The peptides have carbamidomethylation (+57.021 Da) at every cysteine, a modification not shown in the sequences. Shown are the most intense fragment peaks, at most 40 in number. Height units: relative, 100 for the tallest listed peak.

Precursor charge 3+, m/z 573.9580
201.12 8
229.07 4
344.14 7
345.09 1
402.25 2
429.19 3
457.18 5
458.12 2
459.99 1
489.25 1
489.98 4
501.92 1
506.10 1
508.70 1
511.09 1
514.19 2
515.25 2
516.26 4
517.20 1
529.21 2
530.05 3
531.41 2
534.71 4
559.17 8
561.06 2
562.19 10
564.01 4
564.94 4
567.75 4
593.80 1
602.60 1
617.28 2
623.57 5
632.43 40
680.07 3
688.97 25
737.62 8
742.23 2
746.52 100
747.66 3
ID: NSLSLHLLGT[Phospho]MNALR
Conf.: 0.80
Next best: another sequence or form [0.20]
Precursor neutral mass: 1718.852 Da
Fragment annotation:
201.12 8 "unassigned"
229.07 4 "unassigned"
344.14 7 "y6-98^2"
345.09 1 "unassigned"
402.25 2 "unassigned"
429.19 3 "y8-98^2"
457.18 5 "unassigned"
458.12 2 "unassigned"
459.99 1 "unassigned"
489.25 1 "unassigned"
489.98 4 "unassigned"
501.92 1 "unassigned"
506.10 1 "unassigned"
508.70 1 "unassigned"
511.09 1 "unassigned"
514.19 2 "unassigned"
515.25 2 "b5"
516.26 4 "unassigned"
517.20 1 "unassigned"
529.21 2 "unassigned"
530.05 3 "unassigned"
531.41 2 "unassigned"
534.71 4 "y9^2"
559.17 8 "unassigned"
561.06 2 "unassigned"
562.19 10 "unassigned"
564.01 4 "unassigned"
564.94 4 "unassigned"
567.75 4 "unassigned"
593.80 1 "unassigned"
602.60 1 "unassigned"
617.28 2 "unassigned"
623.57 5 "unassigned"
632.43 40 "b12-98^2"
680.07 3 "unassigned"
688.97 25 "unassigned"
737.62 8 "unassigned"
742.23 2 "unassigned"
746.52 100 "unassigned"
747.66 3 "unassigned"

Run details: The material is from Mus musculus. The sample: strain: JAWS II; extract: TiO2 phosphopeptide enrichment. Run on LTQ Orbitrap Elite. Low-resolution MS/MS; allow 0.5 m/z on fragment masses.